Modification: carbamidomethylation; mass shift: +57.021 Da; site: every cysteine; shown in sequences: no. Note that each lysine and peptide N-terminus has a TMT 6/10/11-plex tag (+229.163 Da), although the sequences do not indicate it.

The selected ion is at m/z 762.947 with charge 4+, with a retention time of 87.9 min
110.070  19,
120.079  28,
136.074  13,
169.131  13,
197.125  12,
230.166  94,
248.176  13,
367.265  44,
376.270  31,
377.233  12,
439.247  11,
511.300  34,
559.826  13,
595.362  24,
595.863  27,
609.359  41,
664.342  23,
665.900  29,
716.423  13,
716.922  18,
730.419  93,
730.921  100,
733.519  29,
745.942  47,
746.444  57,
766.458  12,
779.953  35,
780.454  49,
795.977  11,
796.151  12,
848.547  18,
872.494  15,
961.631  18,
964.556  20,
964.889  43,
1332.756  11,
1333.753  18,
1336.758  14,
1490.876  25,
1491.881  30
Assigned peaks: 376.270: y1; 733.519: y2; 367.265: y2²⁺; 848.547: y3; 961.631: y4; 1490.876: y9; 745.942: y9²⁺; 377.233: b1; 664.342: b4; 511.300: b5²⁺; 559.826: b6²⁺; 609.359: b7²⁺; 665.900: b8²⁺; 730.419: b9²⁺; 779.953: b10²⁺; 169.131: int PV-CO; 197.125: int PV; 439.247: int PVIE; 120.079: immonium F; 230.166: whole tag; 730.921: b9²⁺+i; 746.444: y9²⁺+i; 780.454: b10²⁺+i; 1491.881: y9+i
Candidate sequences: {"FSAEKPVIEVPSMTILDKK": 0.99}
Molecular formula: C129[13C]16H242N26[15N]4O37S
Intensity explained: 76%
Cleavages seen: 12 of 18
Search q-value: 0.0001
Protein match: Volume-regulated anion channel subunit LRRC8D (Lrrc8d, Q8BGR2)
Location: 262-280
Species: Mus musculus
Precursor neutral mass: 3047.759 Da

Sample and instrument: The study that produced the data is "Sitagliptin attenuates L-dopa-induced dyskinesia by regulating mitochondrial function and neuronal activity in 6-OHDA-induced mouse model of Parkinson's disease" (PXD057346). Organism of origin: Mus musculus. Sample details: run type: fraction series; material: striatum; mixed conditions: vehicle + L-dopa and sitagliptin + L-dopa; fraction: fraction 01. Proteins were subjected to digestion with trypsin. Precursors were fragmented using HCD; instrument: Orbitrap Exploris 240.